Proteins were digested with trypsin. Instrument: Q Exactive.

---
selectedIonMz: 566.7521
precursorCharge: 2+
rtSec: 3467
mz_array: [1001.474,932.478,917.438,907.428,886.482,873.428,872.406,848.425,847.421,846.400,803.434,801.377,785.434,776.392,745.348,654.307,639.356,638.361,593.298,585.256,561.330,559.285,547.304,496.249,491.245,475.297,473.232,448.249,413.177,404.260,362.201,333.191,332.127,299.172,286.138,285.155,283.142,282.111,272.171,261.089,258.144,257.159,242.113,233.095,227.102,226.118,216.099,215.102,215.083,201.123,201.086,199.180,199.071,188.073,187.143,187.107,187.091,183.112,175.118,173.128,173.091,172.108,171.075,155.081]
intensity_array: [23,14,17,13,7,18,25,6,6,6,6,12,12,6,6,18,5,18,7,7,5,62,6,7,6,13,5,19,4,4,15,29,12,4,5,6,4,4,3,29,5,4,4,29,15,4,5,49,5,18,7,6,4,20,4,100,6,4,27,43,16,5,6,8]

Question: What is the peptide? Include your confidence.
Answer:
#1 MEAFYESQK (99%)

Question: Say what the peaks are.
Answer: {"233.095": "a2", "257.159": "y2-H2O", "258.144": "y2-NH3", "261.089": "b2", "332.127": "b3", "362.201": "y3", "473.232": "y4-H2O", "491.245": "y4", "654.307": "y5", "801.377": "y6", "872.406": "y7"}

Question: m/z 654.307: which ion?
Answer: It is y5 at m/z 654.307: the last 5 residues (YESQK), charge 1+.